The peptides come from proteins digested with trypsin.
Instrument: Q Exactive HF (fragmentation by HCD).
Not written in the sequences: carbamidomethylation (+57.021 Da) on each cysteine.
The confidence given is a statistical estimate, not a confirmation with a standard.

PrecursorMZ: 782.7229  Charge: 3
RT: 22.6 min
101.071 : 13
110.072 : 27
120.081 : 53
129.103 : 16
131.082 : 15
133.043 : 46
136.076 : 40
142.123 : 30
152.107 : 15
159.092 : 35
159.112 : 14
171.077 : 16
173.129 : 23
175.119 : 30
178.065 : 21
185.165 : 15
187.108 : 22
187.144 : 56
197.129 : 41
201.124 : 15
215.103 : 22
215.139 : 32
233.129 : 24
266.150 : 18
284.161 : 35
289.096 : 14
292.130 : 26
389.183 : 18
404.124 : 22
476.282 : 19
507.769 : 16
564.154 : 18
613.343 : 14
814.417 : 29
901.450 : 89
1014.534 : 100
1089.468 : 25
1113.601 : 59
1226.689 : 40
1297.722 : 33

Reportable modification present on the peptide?
None.

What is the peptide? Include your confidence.
LTSACCQDLALVLSSNHSLTR (prob. 0.99)

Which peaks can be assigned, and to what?
101.071 (Imm-Q); 110.072 (Imm-H); 133.043 (Imm-C(cam)); 173.129 (internal LS-CO); 175.119 (y1); 187.144 (a2); 197.129 (b2-H2O); 201.124 (internal LS); 215.139 (b2); 284.161 (b3-H2O); 289.096 (internal CQ); 404.124 (internal CQD); 476.282 (y4); 507.769 (y9 2+); 564.154 (internal CCQD); 613.343 (y5); 814.417 (y7); 901.450 (y8); 1014.534 (y9); 1113.601 (y10); 1226.689 (y11); 1297.722 (y12)

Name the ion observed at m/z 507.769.
m/z 507.769 is labelled y9 2+, which refers to the last 9 residues (LSSNHSLTR), charge 2+.

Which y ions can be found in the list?
y1, y4, y5, y7, y8, y9, y10, y11 and y12.